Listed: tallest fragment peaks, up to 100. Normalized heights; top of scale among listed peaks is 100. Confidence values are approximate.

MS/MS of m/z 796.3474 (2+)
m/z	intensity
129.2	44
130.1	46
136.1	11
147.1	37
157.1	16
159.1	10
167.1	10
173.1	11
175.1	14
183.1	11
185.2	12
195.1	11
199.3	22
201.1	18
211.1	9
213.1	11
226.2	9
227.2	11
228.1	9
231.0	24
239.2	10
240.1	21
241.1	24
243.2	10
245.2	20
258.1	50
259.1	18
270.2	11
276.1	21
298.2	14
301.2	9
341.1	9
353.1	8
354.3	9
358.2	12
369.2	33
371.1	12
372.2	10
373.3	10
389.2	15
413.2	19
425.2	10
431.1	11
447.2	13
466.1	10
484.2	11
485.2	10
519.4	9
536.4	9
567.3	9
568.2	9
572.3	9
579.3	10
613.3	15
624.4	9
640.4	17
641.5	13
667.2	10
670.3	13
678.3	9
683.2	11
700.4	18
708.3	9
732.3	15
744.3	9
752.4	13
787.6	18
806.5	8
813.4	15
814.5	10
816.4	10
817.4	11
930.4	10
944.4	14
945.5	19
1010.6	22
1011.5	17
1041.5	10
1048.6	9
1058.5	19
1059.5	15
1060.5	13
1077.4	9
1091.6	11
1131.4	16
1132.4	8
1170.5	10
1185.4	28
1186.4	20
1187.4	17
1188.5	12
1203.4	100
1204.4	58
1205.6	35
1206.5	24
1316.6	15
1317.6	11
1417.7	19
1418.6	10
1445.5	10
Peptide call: EEQFNMLSSDLEK, carrying a sodium ion in place of a proton (+21.982 Da) at an undetermined site
Certainty: very likely
Species: Homo sapiens | Precursor neutral mass: 1590.680 Da
Peak identities:
  147.1 y1
  276.1 y2
  389.2 y3
  613.3 y5
  700.4 y6
  813.4 y7
  944.4 y8
  1058.5 y9
  1205.6 y10
  259.1 b2
  1203.4 b10
  1316.6 b11
  1445.5 b12
  129.2 y1-H2O
  130.1 y1-NH3
  258.1 y2-H2O
  241.1 b2-H2O
  369.2 b3-H2O
  1185.4 b10-H2O
  231.0 a2
  787.6 prec-H2O++
  814.5 y7 isotope
  1059.5 y9 isotope
  1186.4 b10-H2O isotope
  1204.4 b10 isotope
  1206.5 y10 isotope
  1317.6 b11 isotope

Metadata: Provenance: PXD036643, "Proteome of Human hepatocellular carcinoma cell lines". Taxon: Homo sapiens. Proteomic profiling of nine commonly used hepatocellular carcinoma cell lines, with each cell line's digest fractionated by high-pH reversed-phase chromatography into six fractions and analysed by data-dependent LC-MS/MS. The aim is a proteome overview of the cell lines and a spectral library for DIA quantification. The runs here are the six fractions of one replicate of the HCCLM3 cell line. Recorded for this sample: run type: fraction series; strain: HCCLM3; material: cultured cells; health: hepatocellular carcinoma; medium: DMEM with 10% fetal bovine serum; extract: whole-cell lysate tryptic peptides, high-pH reversed-phase fractionated; fraction: 1. Proteolytic enzyme: trypsin. The fragmentation method was HCD, and the measurements were made on Q Exactive HF. Fragment tolerance: 0.5 m/z.